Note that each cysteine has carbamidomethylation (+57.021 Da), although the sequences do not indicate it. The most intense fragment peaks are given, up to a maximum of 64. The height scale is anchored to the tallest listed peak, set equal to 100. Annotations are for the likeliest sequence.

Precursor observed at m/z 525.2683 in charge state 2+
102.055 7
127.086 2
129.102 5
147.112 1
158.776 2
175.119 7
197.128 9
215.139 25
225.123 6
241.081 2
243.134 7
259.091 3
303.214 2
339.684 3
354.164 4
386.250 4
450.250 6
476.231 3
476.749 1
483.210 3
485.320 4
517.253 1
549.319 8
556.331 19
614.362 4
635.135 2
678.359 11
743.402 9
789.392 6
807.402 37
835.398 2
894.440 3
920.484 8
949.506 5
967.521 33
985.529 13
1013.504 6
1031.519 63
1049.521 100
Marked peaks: y1 (175.119) | y2 (303.214) | y3 (450.250) | y4 (549.319) | y5 (678.359) | y5++ (339.684) | y6 (807.402) | y7 (920.484) | b2 (243.134) | y3-CH4SO (386.250) | y4-CH4SO (485.320) | y5-CH4SO (614.362) | y6-CH4SO (743.402) | y6-H2O (789.392) | b2-H2O (225.123) | b3-H2O (354.164) | b4-H2O (483.210) | a1 (102.055) | a2 (215.139)
Peptide call: ELEEVM(ox)KR
Chance of being right: 0.99
Runners-up: -
PTMs: oxidation on M6; Molecular formula: C43H76N12O16S; Theoretical neutral mass: 1048.5223 Da; Explained intensity: 36%; Cleavages seen: 7 of 7; From protein: Splicing regulatory glutamine/lysine-rich protein 1 (SREK1, Q8WXA9); Species: Homo sapiens

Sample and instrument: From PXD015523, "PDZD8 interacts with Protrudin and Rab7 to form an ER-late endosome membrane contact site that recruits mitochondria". Organism of origin: Homo sapiens. Experimental condition: strain: HCT116; material: cells; treatment: DSP crosslinking; extract: immunoprecipitation, on-bead tryptic digest. For digestion, trypsin was used. The data come from Q Exactive Plus. These are deconvoluted peaks, so an ion of higher charge, the precursor included, can appear at its 1+ m/z.